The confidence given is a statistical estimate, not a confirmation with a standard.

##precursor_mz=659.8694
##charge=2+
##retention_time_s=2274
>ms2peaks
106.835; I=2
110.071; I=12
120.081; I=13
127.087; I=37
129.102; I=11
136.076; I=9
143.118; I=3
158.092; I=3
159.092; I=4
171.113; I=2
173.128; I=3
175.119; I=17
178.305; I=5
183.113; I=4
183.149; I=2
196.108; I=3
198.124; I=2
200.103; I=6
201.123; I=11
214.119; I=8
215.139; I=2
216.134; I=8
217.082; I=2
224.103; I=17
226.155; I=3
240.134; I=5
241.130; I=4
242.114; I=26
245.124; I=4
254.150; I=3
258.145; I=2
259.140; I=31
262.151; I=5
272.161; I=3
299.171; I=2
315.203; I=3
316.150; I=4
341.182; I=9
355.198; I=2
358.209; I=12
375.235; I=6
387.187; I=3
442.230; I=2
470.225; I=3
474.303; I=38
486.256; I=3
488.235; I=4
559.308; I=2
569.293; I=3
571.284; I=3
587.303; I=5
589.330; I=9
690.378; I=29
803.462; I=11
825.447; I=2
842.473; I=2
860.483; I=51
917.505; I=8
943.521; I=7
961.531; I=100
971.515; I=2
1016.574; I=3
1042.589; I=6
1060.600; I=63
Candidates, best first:
1) SK[Carbamyl]VTGITDVLSR	0.85
Bond coverage: 10 of 11 | Observed mass: 1317.724 Da | Order not fixed by the main ion series: S1-K2
Peak annotations: 143.118 GI-CO internal, 158.092 y1-NH3, 171.113 GI internal, 173.128 VT-CO internal, 175.119 y1, 183.113 VT-H2O internal, 201.123 VT internal, 215.139 IT internal, 217.082 TD internal, 240.134 VTG-H2O internal, 241.130 b2-H2O, 242.114 b2-NH3, 245.124 y2-NH3, 254.150 TGI-H2O internal, 258.145 VTG internal, 259.140 b2, 262.151 y2, 272.161 TGI internal, 316.150 TDV internal, 341.182 b3-NH3, 358.209 b3, 375.235 y3, 387.187 GITD internal, 442.230 b4-NH3, 474.303 y4, 589.330 y5, 690.378 y6, 803.462 y7, 842.473 y8-H2O, 860.483 y8, 943.521 y9-H2O, 961.531 y9, 1042.589 y10-H2O, 1060.600 y10

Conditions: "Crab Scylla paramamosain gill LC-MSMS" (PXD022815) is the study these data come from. Sampled organism(s): Scylla paramamosain. The peptides come from proteins digested with trypsin. Fragmentation was carried out by HCD, with Orbitrap Fusion Lumos as the instrument.